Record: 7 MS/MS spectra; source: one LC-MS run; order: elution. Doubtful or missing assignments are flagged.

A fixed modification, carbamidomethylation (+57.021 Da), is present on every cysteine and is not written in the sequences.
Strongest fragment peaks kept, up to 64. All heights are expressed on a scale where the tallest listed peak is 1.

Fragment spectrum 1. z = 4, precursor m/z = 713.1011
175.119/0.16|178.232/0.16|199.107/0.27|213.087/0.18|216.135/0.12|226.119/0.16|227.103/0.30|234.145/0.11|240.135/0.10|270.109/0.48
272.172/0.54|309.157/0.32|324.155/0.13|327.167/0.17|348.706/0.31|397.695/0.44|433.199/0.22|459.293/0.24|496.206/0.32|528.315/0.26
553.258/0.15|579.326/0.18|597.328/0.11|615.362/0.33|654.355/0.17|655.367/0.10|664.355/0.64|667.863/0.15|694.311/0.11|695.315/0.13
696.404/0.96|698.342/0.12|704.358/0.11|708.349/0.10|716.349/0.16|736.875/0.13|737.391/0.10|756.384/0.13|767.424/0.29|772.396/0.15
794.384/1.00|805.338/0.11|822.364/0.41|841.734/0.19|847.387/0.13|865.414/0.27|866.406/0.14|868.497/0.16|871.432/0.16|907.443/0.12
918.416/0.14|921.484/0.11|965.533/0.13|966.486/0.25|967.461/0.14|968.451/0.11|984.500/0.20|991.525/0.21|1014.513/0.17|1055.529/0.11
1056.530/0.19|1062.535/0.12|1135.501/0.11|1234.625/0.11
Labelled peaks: [(199.107, "int PT"), (213.087, "int PD"), (216.135, "y2-H2O"), (226.119, "int QP"), (227.103, "int PE"), (234.145, "y2"), (240.135, "int APA"), (270.109, "b3"), (309.157, "int NPP"), (324.155, "int PEP"), (327.167, "int PTQ"), (348.706, "y7-H3PO4(2+)"), (397.695, "y7(2+)"), (459.293, "y4"), (496.206, "b5"), (528.315, "y5-H3PO4"), (694.311, "b7"), (696.404, "y7-H3PO4"), (716.349, "y14(2+)"), (794.384, "y7"), (805.338, "b8-NH3"), (822.364, "b8"), (865.414, "y8"), (868.497, "y9-H3PO4"), (871.432, "b17(2+)"), (965.533, "y20-H3PO4(2+)"), (1014.513, "y20(2+)")]
Candidate peptides:
1. GPDPEPTQPGTVKNPPEAATAPAS[Phospho]PKSK | 0.90
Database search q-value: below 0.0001

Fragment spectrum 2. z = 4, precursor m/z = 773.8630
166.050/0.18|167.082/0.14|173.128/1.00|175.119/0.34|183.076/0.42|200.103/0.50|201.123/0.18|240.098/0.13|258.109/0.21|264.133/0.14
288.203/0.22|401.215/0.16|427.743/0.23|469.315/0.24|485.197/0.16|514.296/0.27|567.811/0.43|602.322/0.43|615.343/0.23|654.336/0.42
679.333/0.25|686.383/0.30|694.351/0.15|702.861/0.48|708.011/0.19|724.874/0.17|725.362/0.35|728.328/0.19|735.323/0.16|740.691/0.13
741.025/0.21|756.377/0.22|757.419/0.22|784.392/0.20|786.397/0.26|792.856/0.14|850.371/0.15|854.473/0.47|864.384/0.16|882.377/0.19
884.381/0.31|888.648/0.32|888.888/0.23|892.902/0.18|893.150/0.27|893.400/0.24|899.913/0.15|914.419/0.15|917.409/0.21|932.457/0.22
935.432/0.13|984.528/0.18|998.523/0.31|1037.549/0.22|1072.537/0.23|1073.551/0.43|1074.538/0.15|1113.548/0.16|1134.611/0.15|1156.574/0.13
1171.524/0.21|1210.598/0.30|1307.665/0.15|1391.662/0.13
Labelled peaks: [(175.119, "y1"), (183.076, "b2-NH3"), (200.103, "b2"), (288.203, "y2"), (427.743, "y8(2+)"), (485.197, "int PSDNA"), (514.296, "y4"), (615.343, "y5"), (654.336, "y13(2+)"), (686.383, "y6"), (694.351, "y14-NH3(2+)"), (702.861, "y14(2+)"), (757.419, "y7"), (786.397, "y16-NH3(2+)"), (854.473, "y8"), (884.381, "b17-H2O(2+)"), (893.400, "b17(2+)"), (998.523, "y10"), (1113.548, "y11"), (1210.598, "y12"), (1307.665, "y13")]
Candidate peptides:
1. AQPSDNAPEKGNKS[Phospho]PSPPPDGSPAATPEIR | 0.55
2. AQPSDNAPEKGNKSPS[Phospho]PPPDGSPAATPEIR | 0.20
3. AQPS[Phospho]DNAPEKGNKSPSPPPDGSPAATPEIR | 0.10
Same sequence; the site is what is uncertain.

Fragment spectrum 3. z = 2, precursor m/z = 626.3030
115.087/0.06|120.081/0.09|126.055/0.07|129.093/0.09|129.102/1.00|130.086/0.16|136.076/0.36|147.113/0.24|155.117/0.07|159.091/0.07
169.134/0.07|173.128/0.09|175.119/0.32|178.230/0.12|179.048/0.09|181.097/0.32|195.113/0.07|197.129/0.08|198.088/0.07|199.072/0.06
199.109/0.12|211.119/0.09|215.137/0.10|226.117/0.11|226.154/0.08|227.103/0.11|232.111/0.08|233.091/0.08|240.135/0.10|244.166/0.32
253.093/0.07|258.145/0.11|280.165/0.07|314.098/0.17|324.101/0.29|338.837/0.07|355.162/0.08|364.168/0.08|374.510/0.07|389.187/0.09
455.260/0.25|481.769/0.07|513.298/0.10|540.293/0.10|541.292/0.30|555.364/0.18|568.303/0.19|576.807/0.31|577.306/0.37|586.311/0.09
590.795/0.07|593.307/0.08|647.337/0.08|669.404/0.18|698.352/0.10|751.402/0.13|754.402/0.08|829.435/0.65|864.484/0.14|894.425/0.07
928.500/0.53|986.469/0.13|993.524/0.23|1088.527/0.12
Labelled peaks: [(136.076, "imm Y"), (175.119, "y1"), (324.101, "b2"), (555.364, "y5"), (669.404, "y6"), (829.435, "y7"), (928.500, "y8"), (1088.527, "y9")]
Candidate peptides:
1. YCVCNPALVR | 0.99
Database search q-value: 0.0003

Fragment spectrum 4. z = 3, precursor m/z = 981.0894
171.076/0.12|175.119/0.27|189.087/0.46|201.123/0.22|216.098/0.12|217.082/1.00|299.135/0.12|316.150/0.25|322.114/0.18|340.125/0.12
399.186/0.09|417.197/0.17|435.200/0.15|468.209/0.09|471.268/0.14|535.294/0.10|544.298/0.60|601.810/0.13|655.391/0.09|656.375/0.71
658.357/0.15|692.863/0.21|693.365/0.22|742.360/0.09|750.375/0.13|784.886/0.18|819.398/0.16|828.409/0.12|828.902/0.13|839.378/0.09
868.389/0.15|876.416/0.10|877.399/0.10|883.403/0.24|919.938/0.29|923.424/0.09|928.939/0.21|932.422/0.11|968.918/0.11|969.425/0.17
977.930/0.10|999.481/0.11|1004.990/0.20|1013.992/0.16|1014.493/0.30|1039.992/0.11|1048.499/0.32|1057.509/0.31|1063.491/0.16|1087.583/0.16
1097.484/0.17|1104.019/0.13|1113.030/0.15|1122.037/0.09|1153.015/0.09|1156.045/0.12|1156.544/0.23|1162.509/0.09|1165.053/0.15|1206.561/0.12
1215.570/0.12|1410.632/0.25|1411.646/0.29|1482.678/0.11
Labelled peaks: [(175.119, "y1"), (189.087, "a2"), (217.082, "b2"), (316.150, "b3"), (399.186, "b4-H2O"), (417.197, "b4"), (535.294, "y10-H2O(2+)"), (544.298, "y10(2+)"), (601.810, "y11(2+)"), (656.375, "y6"), (658.357, "y12(2+)"), (692.863, "y13-H3PO4(2+)"), (693.365, "y13-H3PO4(2+) M+1"), (750.375, "y14-H3PO4(2+)"), (877.399, "y16-H3PO4(2+)"), (977.930, "y18-H3PO4(2+)"), (1087.583, "y10")]
Candidate peptides:
1. SEVTSQSGLSNSS[Phospho]DS[Phospho]LDSSTRPPSVTR | 0.50
2. SEVTSQSGLSNS[Phospho]SDS[Phospho]LDSSTRPPSVTR | 0.30
3. SEVTSQSGLS[Phospho]NSSDS[Phospho]LDSSTRPPSVTR | 0.05
Same sequence; the site is what is uncertain.

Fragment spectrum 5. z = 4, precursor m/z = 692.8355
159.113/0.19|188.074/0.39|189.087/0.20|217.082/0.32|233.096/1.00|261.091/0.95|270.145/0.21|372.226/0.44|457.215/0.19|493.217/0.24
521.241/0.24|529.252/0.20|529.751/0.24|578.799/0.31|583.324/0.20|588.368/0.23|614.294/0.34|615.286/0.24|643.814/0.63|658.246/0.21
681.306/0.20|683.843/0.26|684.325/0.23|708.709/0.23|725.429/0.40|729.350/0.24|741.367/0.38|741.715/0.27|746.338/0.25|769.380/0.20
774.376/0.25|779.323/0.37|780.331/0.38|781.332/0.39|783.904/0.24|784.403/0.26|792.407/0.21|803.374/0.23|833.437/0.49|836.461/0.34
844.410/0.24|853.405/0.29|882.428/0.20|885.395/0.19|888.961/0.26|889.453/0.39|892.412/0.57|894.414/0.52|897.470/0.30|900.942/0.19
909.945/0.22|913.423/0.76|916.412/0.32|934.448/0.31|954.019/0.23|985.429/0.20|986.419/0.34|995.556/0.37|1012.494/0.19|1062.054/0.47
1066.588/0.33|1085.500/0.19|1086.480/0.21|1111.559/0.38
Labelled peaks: [(233.096, "a2"), (261.091, "b2"), (372.226, "y3"), (583.324, "y6-H3PO4"), (681.306, "y6"), (783.904, "y15-H3PO4(2+)"), (784.403, "y15-H3PO4(2+) M+1"), (833.437, "y16-H3PO4(2+)"), (836.461, "y9-H3PO4"), (882.428, "y16(2+)"), (897.470, "y17-H3PO4(2+)"), (916.412, "y9-H2O"), (934.448, "y9"), (954.019, "y18-H3PO4(2+)"), (1062.054, "y20-H3PO4(2+)")]
Candidate peptides:
1. METSVSEIQVETKDEKGPVAAS[Phospho]PQK | 0.90
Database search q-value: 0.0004

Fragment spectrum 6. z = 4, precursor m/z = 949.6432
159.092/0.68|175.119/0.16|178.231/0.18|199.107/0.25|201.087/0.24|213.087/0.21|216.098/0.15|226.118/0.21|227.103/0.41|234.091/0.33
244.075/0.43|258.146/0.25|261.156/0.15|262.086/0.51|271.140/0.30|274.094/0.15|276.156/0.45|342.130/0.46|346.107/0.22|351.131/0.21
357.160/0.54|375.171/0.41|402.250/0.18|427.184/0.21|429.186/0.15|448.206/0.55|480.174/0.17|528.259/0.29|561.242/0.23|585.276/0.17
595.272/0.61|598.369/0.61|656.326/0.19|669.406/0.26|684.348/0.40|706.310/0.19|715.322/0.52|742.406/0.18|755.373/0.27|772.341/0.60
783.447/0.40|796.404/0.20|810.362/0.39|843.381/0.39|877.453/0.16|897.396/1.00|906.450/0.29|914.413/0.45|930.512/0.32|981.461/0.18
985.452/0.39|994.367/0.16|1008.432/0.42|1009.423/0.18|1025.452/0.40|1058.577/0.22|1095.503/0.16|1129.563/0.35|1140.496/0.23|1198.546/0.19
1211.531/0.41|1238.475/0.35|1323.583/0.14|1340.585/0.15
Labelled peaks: [(159.092, "imm W"), (234.091, "a2"), (244.075, "b2-H2O"), (258.146, "y2-H2O"), (262.086, "b2"), (276.156, "y2"), (342.130, "int PED"), (357.160, "b3-H2O"), (375.171, "b3"), (429.186, "int AYGH"), (448.206, "y4"), (595.272, "y5"), (706.310, "y6-NH3"), (810.362, "y7"), (897.396, "y8"), (1008.432, "y9-NH3"), (1025.452, "y9"), (1129.563, "b11"), (1211.531, "y10"), (1340.585, "y11")]
Candidate peptides:
1. CTIAGVAYGHVPEPEDYGCS[Phospho]PDEWQSSQFGDEK | 0.80

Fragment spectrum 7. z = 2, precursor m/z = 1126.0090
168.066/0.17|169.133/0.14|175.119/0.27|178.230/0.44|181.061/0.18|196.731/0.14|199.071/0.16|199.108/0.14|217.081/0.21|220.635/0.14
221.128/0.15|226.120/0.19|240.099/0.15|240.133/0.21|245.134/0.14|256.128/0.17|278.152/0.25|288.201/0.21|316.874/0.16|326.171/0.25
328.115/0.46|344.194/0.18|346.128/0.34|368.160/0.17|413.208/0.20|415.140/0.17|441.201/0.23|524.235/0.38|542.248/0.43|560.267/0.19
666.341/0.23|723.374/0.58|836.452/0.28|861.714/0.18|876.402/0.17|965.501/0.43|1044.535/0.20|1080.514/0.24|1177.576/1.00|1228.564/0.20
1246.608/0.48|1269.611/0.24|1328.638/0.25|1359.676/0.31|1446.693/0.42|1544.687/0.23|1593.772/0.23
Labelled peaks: [(199.071, "b2-H2O"), (217.081, "b2"), (278.152, "y2"), (328.115, "b3-H2O"), (346.128, "b3"), (441.201, "b4-H2O"), (542.248, "b5-H2O"), (560.267, "b5"), (666.341, "y6"), (723.374, "y7"), (836.452, "y8"), (965.501, "y9"), (1080.514, "y10"), (1177.576, "y11"), (1246.608, "y12-H3PO4"), (1359.676, "y13-H3PO4"), (1446.693, "y14-H3PO4"), (1544.687, "y14"), (1593.772, "y15-H3PO4")]
Candidate peptides:
1. ESELTFSLS[Phospho]PDELGTSSIMK | 0.99

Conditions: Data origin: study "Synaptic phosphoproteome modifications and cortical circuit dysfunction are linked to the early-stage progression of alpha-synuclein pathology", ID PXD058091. The sample derives from Mus musculus. The digesting enzyme was trypsin. Fragmentation was carried out by HCD, with Orbitrap Fusion Lumos as the instrument.